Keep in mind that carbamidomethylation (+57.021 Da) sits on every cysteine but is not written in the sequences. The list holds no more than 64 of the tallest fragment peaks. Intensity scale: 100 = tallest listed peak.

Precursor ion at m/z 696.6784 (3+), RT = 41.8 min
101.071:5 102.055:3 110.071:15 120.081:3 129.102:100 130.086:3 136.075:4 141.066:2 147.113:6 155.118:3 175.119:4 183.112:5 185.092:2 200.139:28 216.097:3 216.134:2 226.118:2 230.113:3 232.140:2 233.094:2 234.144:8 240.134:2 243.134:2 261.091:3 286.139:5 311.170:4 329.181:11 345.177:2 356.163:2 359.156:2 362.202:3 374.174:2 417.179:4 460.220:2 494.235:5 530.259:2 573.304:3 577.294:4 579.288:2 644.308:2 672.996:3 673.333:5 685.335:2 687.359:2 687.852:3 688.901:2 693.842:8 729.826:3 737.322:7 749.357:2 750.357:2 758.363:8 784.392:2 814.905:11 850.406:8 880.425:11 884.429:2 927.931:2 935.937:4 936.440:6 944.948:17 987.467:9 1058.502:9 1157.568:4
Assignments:
* 101.071 = immonium Q
* 102.055 = immonium E
* 110.071 = immonium H
* 129.102 = y1-H2O
* 130.086 = y1-NH3
* 147.113 = y1
* 183.112 = b2-NH3
* 200.139 = b2
* 216.097 = int(SQ)
* 216.134 = y2-H2O
* 230.113 = int(TQ)
* 233.094 = int(EM-CO)
* 234.144 = y2
* 243.134 = int(LE)
* 261.091 = int(EM)
* 311.170 = b3-H2O
* 329.181 = b3
* 345.177 = y3-NH3
* 356.163 = int(EML-H2O)
* 359.156 = int(ETQ)
* 362.202 = y3
* 374.174 = int(EML)
* 460.220 = b4
* 494.235 = y8++
* 573.304 = b5
* 577.294 = y5
* 579.288 = y10++
* 672.996 = y17+++
* 673.333 = y17+++ isotope
* 693.842 = y12++
* 737.322 = y6
* 749.357 = y13-H2O++
* 758.363 = y13++
* 814.905 = y14++
* 850.406 = y7
* 880.425 = y15++
* 935.937 = y16-H2O++
* 936.440 = y16-NH3++
* 944.948 = y16++
* 987.467 = y8
* 1058.502 = y9
* 1157.568 = y10
Match: AKEMLETQVAHLCSQQSK 0.99
Calculated monoisotopic mass: 2087.0140 Da
Precursor mass error: -0.3 ppm
Source protein: Centromere protein F (CENPF, P49454)
Residues: 2877-2894
Organism: Homo sapiens

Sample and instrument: Source species: Homo sapiens. Sample conditions: method: strong cation exchange fractionation; extract: strong cation exchange peptide fraction; fraction: SCX fraction X. Digest: trypsin. Peptide fragmentation: HCD.